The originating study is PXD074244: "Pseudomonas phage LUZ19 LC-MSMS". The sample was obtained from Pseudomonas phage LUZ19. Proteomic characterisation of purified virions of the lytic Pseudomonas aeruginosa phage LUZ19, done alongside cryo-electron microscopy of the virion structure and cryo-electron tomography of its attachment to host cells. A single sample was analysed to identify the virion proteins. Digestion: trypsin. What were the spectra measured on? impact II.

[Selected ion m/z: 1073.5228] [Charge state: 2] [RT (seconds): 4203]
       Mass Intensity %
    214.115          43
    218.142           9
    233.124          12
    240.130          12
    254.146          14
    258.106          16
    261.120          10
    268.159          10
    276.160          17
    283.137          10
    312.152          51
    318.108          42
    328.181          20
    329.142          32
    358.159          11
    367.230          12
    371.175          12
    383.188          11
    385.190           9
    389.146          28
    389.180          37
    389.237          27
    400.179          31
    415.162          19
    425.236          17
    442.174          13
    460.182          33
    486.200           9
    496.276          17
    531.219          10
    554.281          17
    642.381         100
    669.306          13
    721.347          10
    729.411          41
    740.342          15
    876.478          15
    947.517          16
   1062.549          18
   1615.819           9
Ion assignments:
276.160: y2 +EK
389.237: y3 +L
642.381: y6 +PGV
729.411: y7 +S
876.478: y8 +F
947.517: y9 +A
1062.549: y10 +D
1615.819: y15
214.115: b3 +AAA
460.182: b5 +MD
531.219: b6 +A
442.174: b5-H2O
254.146: PGV internal
312.152: PVD internal
318.108: AMD internal
358.159: DLE internal
367.230: PGVL internal
383.188: DAPV internal
389.146: AAMD internal
389.180: FSPG internal
415.162: MDAP internal
425.236: PVDL internal
496.276: PGVLE internal
554.281: PVDLE internal
669.306: PVDLED internal
Peptide matches:
  AAAMDAPVDLEDAFSPGVLEK	99%
Mods: none
Elemental formula: C94H148N22O33S
Calculated monoisotopic mass: 2145.0300 Da
Error: +0.5 ppm
Intensity explained: 74%
Protein: Major capsid protein (gp32, A9J7B7)
Observed mass: 2145.031 Da
Order not shown by the fragments: M4-D5, P7-E11, P16-V18, E20-K21